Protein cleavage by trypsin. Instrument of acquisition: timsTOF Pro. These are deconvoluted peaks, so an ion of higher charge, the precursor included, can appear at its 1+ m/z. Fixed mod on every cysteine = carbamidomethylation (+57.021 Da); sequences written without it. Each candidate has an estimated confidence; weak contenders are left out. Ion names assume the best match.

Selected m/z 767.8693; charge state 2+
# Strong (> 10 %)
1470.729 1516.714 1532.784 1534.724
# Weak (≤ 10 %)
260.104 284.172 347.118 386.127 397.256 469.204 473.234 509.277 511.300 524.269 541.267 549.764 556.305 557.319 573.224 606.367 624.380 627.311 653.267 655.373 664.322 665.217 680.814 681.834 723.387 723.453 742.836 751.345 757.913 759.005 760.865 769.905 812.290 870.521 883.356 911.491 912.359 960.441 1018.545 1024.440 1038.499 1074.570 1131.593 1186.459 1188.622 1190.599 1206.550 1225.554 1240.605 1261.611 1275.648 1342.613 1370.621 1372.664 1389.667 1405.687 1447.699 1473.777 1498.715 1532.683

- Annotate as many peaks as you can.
  y2 at 284.172 | y3 at 397.256 | y4 at 511.300 | y5 at 624.380 | y6 at 723.453 | y7 at 870.521 | y8^2+ at 509.277 | y9 at 1074.570 | y10 at 1131.593 | y11 at 1188.622 | y12 at 1275.648 | y14 at 1447.699 | b4 at 347.118 | b8 at 665.217 | b9 at 812.290 | b11 at 1024.440 | y13-H2O at 1372.664 | b5-H2O at 386.127 | b11-CH4SO at 960.441 | b14-H2O at 1370.621 | p at 1534.724

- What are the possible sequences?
  1. SGDSGGGM(ox)FVINLHK [0.99]

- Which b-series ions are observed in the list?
  b4, b8, b9 and b11.

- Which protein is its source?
  DNA-directed RNA polymerase III subunit RPC3 (Polr3c, Q9D483), residues 325 to 339.